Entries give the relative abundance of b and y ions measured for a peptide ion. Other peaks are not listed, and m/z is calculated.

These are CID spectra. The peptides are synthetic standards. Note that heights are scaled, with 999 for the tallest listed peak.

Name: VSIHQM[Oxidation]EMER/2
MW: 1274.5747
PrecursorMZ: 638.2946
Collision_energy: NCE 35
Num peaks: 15
304.162 42 y2
435.202 106 y3
437.251 170 b4
488.702 999 y7++
545.244 510 y8++
564.245 85 y4
565.309 149 b5
588.760 361 y9++
711.280 213 y5
712.345 106 b6
839.339 468 y6
841.387 85 b7
972.428 21 b8
976.398 213 y7
1101.470 85 b9

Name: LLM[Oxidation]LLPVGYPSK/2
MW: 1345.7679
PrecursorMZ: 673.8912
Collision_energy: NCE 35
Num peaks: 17
227.175 10 b2
331.198 120 y3
374.211 120 b3
487.295 150 b4
494.261 30 y4
551.282 60 y5
560.807 230 y10++
600.379 519 b5
617.349 40 y11++
650.351 10 y6
747.404 999 y7
796.500 40 b7
853.522 20 b8
860.488 160 y8
973.572 140 y9
1016.585 190 b9
1120.607 80 y10

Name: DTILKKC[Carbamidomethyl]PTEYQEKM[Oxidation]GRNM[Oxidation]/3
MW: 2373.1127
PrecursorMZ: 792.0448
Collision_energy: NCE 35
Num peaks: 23
330.166 158 b3
443.250 105 b4
493.219 105 y4
594.760 210 y9++
640.254 263 y5
659.282 53 y10++
699.440 263 b6
709.806 158 y11++
739.371 105 b12++
758.332 473 y12++
768.349 210 y6
838.347 736 y13++
859.471 105 b7
867.940 263 b14++
897.392 158 y7
902.395 999 y14++
941.458 53 b15++
966.442 579 y15++
1022.984 315 y16++
1025.450 53 y8
1048.019 158 b17++
1186.614 105 b10
1188.514 53 y9

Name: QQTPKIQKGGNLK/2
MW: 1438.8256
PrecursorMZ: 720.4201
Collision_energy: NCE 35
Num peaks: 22
358.172 30 b3
374.240 10 y3
412.735 60 b7++
455.225 230 b4
488.283 529 y5
493.311 30 y9++
505.293 10 b9++
541.838 10 y10++
583.320 160 b5
590.825 10 b11++
592.362 30 y11++
616.378 699 y6
647.367 20 b12++
656.391 180 y12++
696.404 300 b6
744.436 659 y7
824.462 210 b7
857.520 819 y8
952.557 100 b8
985.615 999 y9
1066.600 70 b10
1293.727 10 b12

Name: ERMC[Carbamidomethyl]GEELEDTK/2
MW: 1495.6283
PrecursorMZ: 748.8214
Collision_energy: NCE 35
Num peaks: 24
248.160 240 y2
286.151 10 b2
363.187 80 y3
417.191 10 b3
492.230 40 y4
503.210 10 b8++
577.222 30 b4
605.314 110 y5
606.250 40 y10++
625.245 10 b10++
634.244 40 b5
675.769 60 b11++
684.300 340 y11++
734.357 70 y6
763.286 90 b6
863.399 10 y7
892.329 200 b7
920.421 50 y8
1005.413 160 b8
1080.451 20 y9
1134.455 240 b9
1211.492 50 y10
1249.482 999 b10
1350.530 120 b11

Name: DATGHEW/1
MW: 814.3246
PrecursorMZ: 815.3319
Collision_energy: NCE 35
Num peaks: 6
471.199 100 y3
482.199 290 b5
528.220 50 y4
611.242 999 b6
629.268 190 y5
700.305 130 y6

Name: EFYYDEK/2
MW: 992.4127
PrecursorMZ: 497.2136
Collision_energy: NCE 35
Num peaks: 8
147.113 20 y1
276.155 170 y2
277.118 50 b2
391.182 959 y3
440.182 10 b3
554.246 999 y4
717.309 440 y5
718.272 170 b5